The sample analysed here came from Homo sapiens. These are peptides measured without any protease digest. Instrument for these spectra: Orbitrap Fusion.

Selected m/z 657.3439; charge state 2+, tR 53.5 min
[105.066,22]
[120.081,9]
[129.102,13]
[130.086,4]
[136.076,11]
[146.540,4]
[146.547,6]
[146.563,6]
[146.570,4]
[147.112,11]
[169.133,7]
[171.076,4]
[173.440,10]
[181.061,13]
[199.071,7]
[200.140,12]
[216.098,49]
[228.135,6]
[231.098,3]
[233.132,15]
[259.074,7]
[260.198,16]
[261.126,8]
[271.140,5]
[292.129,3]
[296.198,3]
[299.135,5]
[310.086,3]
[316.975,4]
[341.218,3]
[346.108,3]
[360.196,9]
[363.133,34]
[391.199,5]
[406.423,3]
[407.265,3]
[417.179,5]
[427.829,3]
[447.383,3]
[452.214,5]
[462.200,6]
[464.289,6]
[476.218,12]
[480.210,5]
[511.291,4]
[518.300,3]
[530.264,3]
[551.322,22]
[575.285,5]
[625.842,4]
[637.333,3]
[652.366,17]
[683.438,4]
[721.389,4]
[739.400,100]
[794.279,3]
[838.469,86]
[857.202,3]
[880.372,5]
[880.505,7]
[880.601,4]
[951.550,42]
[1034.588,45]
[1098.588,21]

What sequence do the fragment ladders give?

For the precursor at m/z 657.3439 in charge state 2+, the neutral mass is 1312.673 Da.

y ions in order from the C-terminus, measured from water plus a proton (19.018):
y1 147.112: +128.094 = K
y2 260.198: +113.086 = L/I
y3 407.265: +147.067 = F
y4 464.289: +57.024 = G
y5 551.322: +87.033 = S
y6 652.366: +101.044 = T
y7 739.400: +87.034 = S
y8 838.469: +99.069 = V
y9 951.550: +113.081 = L/I
y10 1098.588: +147.038 = M(+15.99)
Delta (MH+ - last y): 215.09 = possibly N + T, or Q + S (order not shown)

b-ion ladder, read starting at the N-terminus, from a single proton (1.007):
b2 216.098: +215.091 = possibly N + T, or Q + S (order not shown)
b3 363.133: +147.035 = M(+15.99)
b4 476.218: +113.085 = L/I
b5 575.285: +99.067 = V

Sequence with mass gaps: (215.091 Da)M[Oxidation]LVSTSGFLK. L stands for leucine or isoleucine, which have the same mass.

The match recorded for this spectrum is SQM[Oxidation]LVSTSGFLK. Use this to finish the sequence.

- SQ: calculated 215.091, observed 215.091
Calculated mass 1312.670 Da; observed 1312.673 Da.

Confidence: confident
Marked peaks:
147.112,y1
260.198,y2
407.265,y3
464.289,y4
551.322,y5
652.366,y6
739.400,y7
838.469,y8
951.550,y9
1098.588,y10
216.098,b2
363.133,b3
476.218,b4
575.285,b5
129.102,y1-18
130.086,y1-17
721.389,y7-18
1034.588,y10-64
199.071,b2-17
299.135,b3-64
346.108,b3-17
511.291,b5-64
233.132,internal-M[Oxidation]L-28
261.126,internal-M[Oxidation]L
292.129,internal-SGF
360.196,internal-M[Oxidation]LV
120.081,immonium F